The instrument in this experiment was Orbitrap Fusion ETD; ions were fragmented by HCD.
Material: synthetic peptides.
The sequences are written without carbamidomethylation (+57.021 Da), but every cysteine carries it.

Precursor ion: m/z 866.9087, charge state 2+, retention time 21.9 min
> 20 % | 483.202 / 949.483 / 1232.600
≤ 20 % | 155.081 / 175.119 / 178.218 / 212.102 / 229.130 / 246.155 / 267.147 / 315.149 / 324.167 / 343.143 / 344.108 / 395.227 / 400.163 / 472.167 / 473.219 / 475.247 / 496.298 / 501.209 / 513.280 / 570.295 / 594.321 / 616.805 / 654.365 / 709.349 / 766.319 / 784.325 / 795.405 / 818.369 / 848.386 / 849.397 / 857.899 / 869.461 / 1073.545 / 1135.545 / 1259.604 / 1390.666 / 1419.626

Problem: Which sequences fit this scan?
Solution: PGGMGTPGEPGPQGPPGSR
Probability correct: 0.99

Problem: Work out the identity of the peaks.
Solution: 155.081 = b2, 175.119 = y1, 212.102 = b3, 315.149 = a4, 343.143 = b4, 400.163 = b5, 473.219 = a6, 475.247 = y10++, 483.202 = b6-H2O, 501.209 = b6, 513.280 = y5, 570.295 = y6, 616.805 = y13++, 766.319 = b9-H2O, 784.325 = b9, 795.405 = y8, 818.369 = y18++, 857.899 = p-H2O++, 949.483 = y10, 1135.545 = y12, 1232.600 = y13, 1390.666 = y15

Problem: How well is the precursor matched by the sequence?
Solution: Using the theoretical m/z of 866.9072, one obtains an error of +1.7 ppm.

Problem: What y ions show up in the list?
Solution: y1, y5, y6, y8, y10, y12, y13, y15 and y18.

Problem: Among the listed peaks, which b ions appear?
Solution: b2, b3, b4, b5, b6 and b9.